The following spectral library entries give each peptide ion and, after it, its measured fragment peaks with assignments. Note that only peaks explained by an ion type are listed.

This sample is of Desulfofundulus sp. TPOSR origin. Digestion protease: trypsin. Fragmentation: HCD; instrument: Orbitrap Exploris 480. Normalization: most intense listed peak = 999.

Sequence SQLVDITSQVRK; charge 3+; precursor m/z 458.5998
129.1027 567 y1-H2O
130.0875 131 y1-NH3
147.1139 345 y1
198.0882 94 b2-H2O
199.0715 115 b2-NH3
216.0984 999 b2
309.1877 99 y5++
328.1875 415 int. LVD
359.7158 166 y6++
402.2874 125 y3
411.2216 106 b4-NH3
416.2531 176 y7++
473.7733 543 y8++
523.3086 584 y9++
530.3458 211 y4
579.8491 555 y10++
617.3745 750 y5
635.3644 166 y11-NH3++
718.4244 963 y6
831.5022 286 y7
946.5317 996 y8
Conf.: 99%